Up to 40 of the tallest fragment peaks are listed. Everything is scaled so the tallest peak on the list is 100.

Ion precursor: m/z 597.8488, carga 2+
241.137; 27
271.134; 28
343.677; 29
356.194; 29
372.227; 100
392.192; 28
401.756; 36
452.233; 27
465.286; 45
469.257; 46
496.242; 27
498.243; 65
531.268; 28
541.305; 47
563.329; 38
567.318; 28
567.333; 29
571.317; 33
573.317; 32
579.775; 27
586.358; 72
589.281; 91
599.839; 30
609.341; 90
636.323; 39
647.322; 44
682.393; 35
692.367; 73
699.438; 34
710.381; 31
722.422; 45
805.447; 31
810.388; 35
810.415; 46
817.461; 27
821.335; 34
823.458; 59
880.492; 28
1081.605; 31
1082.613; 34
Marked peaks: y3+ 372.227; int THIL 465.286; y10++ 541.305; y5+ 586.358; b6+ 609.341; y6+ 699.438; b7+ 722.422; b8-H2O+ 805.447; b8+ 823.458; y10+ 1081.605; y10+ 13C 1082.613
Peptide call: IGSTHILTPQK (almost certain, 99%)
Chemical formula: C53H91N15O16 | Precursor mass error: +5.2 ppm | Cleavages seen: 5 of 10 | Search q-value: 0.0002 | Protein: Syntaxin-binding protein 1 (STXBP1, P61764) | Taxon: Homo sapiens | Measured neutral mass: 1193.683 Da | Peptide ends: one end was not made by the enzyme | Residues whose order the peaks leave open: G2-H5, P9-K11

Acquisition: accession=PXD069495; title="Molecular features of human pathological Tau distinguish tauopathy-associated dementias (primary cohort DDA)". Taxon: Homo sapiens. Pathological Tau was isolated from post-mortem brains of people with different tauopathies (Alzheimer disease, familial AD, chronic traumatic encephalopathy, corticobasal degeneration, Pick's disease, progressive supranuclear palsy, dementia with Lewy bodies) and healthy controls to map disease-specific post-translational modifications. This subset holds data-dependent acquisition runs of sarkosyl-insoluble Tau fractions from Alzheimer disease and chronic traumatic encephalopathy cases. Experimental condition: material: cerebral cortex; clinical group: Alzheimer disease; extract: sarkosyl-insoluble fraction. The digestion used trypsin. Data were collected on timsTOF Pro.